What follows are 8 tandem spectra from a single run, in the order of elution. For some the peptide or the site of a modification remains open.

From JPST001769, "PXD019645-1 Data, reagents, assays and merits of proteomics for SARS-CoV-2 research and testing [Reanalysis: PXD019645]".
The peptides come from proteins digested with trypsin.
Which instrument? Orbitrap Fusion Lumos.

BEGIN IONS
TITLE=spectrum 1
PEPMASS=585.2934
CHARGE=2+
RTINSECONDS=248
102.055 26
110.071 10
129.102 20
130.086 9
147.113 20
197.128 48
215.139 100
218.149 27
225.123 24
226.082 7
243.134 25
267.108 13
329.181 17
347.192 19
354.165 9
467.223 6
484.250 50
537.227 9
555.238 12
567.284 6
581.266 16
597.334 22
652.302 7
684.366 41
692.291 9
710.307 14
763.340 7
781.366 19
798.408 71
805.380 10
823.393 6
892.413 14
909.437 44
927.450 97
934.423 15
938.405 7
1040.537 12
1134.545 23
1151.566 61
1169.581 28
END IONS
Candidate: ELENSLHEAK, 0.99
Identified fragments:
- a1, 102.06
- imm H, 110.07
- y1-18, 129.10
- y1-17, 130.09
- y1, 147.11
- a2, 215.14
- y2, 218.15
- b2-18, 225.12
- b2, 243.13
- int. HE, 267.11
- y3-18, 329.18
- y3, 347.19
- b3-18, 354.17
- y4-17, 467.22
- y4, 484.25
- b5-18, 555.24
- y5, 597.33
- y6, 684.37
- y7, 798.41
- b7-18, 805.38
- b7, 823.39
- y8-18, 909.44
- y8, 927.45
- b8-18, 934.42
- y9, 1040.54
- p, 1169.58

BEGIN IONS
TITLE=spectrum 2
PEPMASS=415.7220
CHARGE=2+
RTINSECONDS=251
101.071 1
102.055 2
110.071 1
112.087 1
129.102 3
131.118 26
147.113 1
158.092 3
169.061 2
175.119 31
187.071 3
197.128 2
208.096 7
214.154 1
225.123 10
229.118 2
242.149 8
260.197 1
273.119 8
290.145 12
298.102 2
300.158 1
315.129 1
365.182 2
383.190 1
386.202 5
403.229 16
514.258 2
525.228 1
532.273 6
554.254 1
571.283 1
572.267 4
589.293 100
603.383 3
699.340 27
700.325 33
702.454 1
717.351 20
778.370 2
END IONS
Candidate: LQGELDR, 0.80; alternatively LQGEIDR, 0.20
The sequence fits with Ile and with Leu.
Identified fragments (best match):
- imm Q, 101.07
- imm E, 102.06
- imm R-17, 112.09
- y1-17, 158.09
- int. GE-18, 169.06
- y1, 175.12
- int. GE, 187.07
- a2, 214.15
- b2-17, 225.12
- int. LD, 229.12
- b2, 242.15
- y2-17, 273.12
- y2, 290.15
- int. GEL, 300.16
- int. QGE, 315.13
- y3-17, 386.20
- y3, 403.23
- y4-18, 514.26
- y4, 532.27
- y5-18, 571.28
- y5-17, 572.27
- y5, 589.29
- y6-18, 699.34
- y6-17, 700.33
- y6, 717.35

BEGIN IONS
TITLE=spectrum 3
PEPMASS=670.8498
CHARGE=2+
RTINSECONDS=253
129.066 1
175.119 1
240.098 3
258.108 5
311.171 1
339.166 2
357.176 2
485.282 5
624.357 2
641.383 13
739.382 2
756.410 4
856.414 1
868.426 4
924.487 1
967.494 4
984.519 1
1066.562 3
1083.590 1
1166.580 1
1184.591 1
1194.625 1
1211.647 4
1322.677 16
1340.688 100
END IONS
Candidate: EQVVEDRPVGGR, 0.99
Identified fragments:
- y1, 175.12
- b2-18, 240.10
- b2, 258.11
- int. PVGG, 311.17
- b3-18, 339.17
- b3, 357.18
- y5, 485.28
- y6-17, 624.36
- y6, 641.38
- y7-17, 739.38
- y7, 756.41
- b7, 856.41
- y8-17, 868.43
- y9-17, 967.49
- y9, 984.52
- y10-17, 1066.56
- y10, 1083.59
- b11, 1166.58
- y11-17, 1194.63
- y11, 1211.65
- p, 1340.69

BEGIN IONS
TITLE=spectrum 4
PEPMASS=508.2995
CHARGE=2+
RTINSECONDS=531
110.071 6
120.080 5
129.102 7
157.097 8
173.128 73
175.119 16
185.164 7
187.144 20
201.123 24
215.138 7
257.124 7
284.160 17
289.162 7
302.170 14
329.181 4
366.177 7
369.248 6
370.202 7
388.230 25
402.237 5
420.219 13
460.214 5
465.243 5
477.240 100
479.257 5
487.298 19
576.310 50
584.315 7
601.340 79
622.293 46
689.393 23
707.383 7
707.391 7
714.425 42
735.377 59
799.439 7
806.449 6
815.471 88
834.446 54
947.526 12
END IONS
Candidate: SLTLNVVNR, 0.99
Identified fragments:
- a2, 173.13
- y1, 175.12
- int. LT-28, 187.14
- b2, 201.12
- int. LT, 215.14
- b3-18, 284.16
- y2, 289.16
- b3, 302.17
- int. TLN, 329.18
- y3, 388.23
- y4, 487.30
- y5-17, 584.32
- y5, 601.34
- y6, 714.43
- y7, 815.47

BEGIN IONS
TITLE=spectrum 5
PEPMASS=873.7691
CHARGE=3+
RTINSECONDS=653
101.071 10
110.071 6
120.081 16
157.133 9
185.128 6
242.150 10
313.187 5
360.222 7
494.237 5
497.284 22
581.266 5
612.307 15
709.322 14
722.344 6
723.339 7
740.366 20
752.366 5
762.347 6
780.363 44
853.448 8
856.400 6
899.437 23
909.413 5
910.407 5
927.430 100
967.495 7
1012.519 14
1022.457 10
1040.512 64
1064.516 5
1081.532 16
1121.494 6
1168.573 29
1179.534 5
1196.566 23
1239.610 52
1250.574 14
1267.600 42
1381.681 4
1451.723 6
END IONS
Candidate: ALGDHSQAFLQAIADNNIQDHNVK, 0.99
Identified fragments:
- imm Q, 101.07
- imm H, 110.07
- imm F, 120.08
- a2, 157.13
- b2, 185.13
- b3, 242.15
- int. LQA, 313.19
- y3, 360.22
- b5, 494.24
- y4, 497.28
- b6, 581.27
- y5, 612.31
- b7, 709.32
- y6-17, 723.34
- y6, 740.37
- a8, 752.37
- b8-18, 762.35
- b8, 780.36
- y7, 853.45
- a9, 899.44
- b9-18, 909.41
- b9-17, 910.41
- b9, 927.43
- y8, 967.50
- a10, 1012.52
- b10, 1040.51
- y9-17, 1064.52
- y9, 1081.53
- b11, 1168.57
- y10-17, 1179.53
- y10, 1196.57
- b12, 1239.61
- y11-17, 1250.57
- y11, 1267.60
- y13, 1451.72

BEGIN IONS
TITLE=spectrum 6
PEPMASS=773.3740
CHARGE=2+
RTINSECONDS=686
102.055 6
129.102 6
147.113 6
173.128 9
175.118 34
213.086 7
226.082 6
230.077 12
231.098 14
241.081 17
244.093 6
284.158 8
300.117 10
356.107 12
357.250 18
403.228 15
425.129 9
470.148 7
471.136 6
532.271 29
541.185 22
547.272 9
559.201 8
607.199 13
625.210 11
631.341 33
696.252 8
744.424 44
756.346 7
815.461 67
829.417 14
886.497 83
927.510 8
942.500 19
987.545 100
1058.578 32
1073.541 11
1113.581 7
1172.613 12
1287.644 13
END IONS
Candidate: EEDNATAALVELDR, 0.99
Identified fragments:
- a1, 102.06
- y1, 175.12
- int. DN, 230.08
- a2, 231.10
- b2-18, 241.08
- b3-18, 356.11
- y3, 403.23
- b4-18, 470.15
- b4-17, 471.14
- y4, 532.27
- b5-18, 541.19
- b5, 559.20
- y5, 631.34
- y6, 744.42
- y7, 815.46
- y8, 886.50
- y9, 987.55
- y10, 1058.58
- y11, 1172.61
- y12, 1287.64

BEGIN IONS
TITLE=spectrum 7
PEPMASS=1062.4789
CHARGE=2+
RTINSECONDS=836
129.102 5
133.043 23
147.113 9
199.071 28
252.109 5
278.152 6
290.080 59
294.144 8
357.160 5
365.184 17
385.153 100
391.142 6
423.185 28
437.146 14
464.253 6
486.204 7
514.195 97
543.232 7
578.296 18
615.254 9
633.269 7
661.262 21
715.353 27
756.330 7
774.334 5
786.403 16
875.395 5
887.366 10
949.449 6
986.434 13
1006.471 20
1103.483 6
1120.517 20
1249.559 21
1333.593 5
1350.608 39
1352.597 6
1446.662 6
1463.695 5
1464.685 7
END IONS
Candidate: [Gln->pyro-Glu]-QLC[Carbamidomethyl]EFLTENGYAHNVSMK, 0.99
Identified fragments:
- y1-18, 129.10
- imm C(cam), 133.04
- y1, 147.11
- int. HN, 252.11
- y2, 278.15
- int. C[Carbamidomethyl]E, 290.08
- a3, 357.16
- y3, 365.18
- b3, 385.15
- int. C[Carbamidomethyl]EF, 437.15
- y4, 464.25
- a4, 486.20
- b4, 514.20
- y5, 578.30
- a5, 633.27
- b5, 661.26
- y6, 715.35
- b6-18, 756.33
- b7, 875.40
- y8, 949.45
- b8-18, 986.43
- y9, 1006.47
- y10-17, 1103.48
- y10, 1120.52
- y11, 1249.56
- y12-17, 1333.59
- y12, 1350.61
- y13-17, 1446.66
- y13, 1463.70

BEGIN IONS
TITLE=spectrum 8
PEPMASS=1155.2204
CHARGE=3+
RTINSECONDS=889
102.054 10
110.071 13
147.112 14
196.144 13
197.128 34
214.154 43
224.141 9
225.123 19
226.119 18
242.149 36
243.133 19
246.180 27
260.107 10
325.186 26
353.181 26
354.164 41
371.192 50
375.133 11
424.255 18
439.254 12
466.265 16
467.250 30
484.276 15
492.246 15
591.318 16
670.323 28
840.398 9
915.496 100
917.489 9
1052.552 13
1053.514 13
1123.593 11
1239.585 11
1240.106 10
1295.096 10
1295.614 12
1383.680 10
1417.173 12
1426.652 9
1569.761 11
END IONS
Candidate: QLELMQDQGALEQLC[Carbamidomethyl]HSVMEAHPQVVMDVK, 0.90
Identified fragments:
- imm E, 102.05
- imm H, 110.07
- y1, 147.11
- a2, 214.15
- b2-18, 224.14
- b2-17, 225.12
- int. PQ, 226.12
- b2, 242.15
- int. LE, 243.13
- y2, 246.18
- int. MQ, 260.11
- int. PQV, 325.19
- b3-18, 353.18
- b3-17, 354.16
- b3, 371.19
- int. MQD, 375.13
- int. PQVV, 424.26
- b4-18, 466.27
- b4-17, 467.25
- b4, 484.28
- y4, 492.25
- y5, 591.32
- int. PQVVMD, 670.32
- b7-18, 840.40
- y8, 915.50
- y9, 1052.55
- y10, 1123.59
- y22^2, 1239.59
- y23-17^2, 1295.10
- y12, 1383.68
- y14, 1569.76